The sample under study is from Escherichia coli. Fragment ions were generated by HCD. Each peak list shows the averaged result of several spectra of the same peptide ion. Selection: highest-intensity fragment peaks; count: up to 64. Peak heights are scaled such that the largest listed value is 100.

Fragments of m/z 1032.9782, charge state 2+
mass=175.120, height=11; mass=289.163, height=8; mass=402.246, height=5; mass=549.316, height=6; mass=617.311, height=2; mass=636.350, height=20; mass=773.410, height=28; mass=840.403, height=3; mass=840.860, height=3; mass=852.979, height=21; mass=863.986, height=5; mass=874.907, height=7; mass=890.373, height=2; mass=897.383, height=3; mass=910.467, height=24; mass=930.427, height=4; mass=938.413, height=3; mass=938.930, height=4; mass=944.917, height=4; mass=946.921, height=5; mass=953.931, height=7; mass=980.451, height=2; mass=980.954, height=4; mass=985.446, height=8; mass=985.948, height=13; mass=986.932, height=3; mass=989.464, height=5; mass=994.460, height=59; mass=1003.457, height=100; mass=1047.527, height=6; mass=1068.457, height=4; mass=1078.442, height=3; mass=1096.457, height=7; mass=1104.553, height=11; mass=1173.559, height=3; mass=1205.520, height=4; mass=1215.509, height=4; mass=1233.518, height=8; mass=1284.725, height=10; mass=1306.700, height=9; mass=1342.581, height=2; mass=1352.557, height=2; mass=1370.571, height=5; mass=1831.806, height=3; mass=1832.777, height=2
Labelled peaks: 175.120: y1 +R, 289.163: y2 +N, 402.246: y3 +I, 549.316: y4 +F, 636.350: y5 +S, 773.410: y6 +H, 910.467: y7 +H, 1047.527: y8 +H, 1104.553: y9 +G, 840.403: b7-H2O
Proposed sequence: EQC(cam)DLLVCGHHHSFINR - 0.99
PTMs: carbamidomethylation on C3
Cleavages seen: 9 of 16